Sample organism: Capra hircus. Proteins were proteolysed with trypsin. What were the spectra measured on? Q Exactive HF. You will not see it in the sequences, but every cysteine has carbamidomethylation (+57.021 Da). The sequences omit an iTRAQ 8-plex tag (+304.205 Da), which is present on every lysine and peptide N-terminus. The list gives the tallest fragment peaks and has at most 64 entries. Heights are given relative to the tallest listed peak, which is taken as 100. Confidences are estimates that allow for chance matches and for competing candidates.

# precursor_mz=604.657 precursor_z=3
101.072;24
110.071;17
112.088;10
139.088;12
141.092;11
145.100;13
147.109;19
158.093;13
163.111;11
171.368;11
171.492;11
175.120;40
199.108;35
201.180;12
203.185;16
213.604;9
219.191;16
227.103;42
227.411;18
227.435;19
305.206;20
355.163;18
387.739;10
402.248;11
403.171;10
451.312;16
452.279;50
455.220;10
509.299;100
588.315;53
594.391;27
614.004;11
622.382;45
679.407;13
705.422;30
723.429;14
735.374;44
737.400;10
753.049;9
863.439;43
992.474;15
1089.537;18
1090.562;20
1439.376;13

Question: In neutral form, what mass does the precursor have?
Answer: 1810.949 Da. Working: subtract the proton mass 1.00728 from the m/z, then multiply by 3.

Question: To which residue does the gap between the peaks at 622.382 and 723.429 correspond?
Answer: Gap 101.047: threonine (T), residue mass 101.048.

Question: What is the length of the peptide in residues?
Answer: It has 13 residues.

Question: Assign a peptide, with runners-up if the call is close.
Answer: FGLTPEQFGENLR
Reliability: near certain

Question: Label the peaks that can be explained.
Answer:
y1: 175.120
y3: 402.248
y5: 588.315
y6: 735.374
y7: 863.439
y8: 992.474
y9: 1089.537
b1: 452.279
b2: 509.299
b3: 622.382
b4: 723.429
y1-17: 158.093
b4-18: 705.422
a3: 594.391
internal-TP: 199.108
internal-PE: 227.103
imm Q: 101.072
imm R-17: 112.088

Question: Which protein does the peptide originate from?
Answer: Transcription elongation factor SPT6 (SUPT6H, A0A452G172), residues 539 to 551; the same sequence is also encoded elsewhere (other genes: 2).

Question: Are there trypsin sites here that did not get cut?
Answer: No, none.

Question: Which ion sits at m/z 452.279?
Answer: The ion b1 gives the peak at m/z 452.279; it corresponds to the first residue (F), charge 1+.

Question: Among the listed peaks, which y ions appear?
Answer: y1, y3, y5, y6, y7, y8 and y9.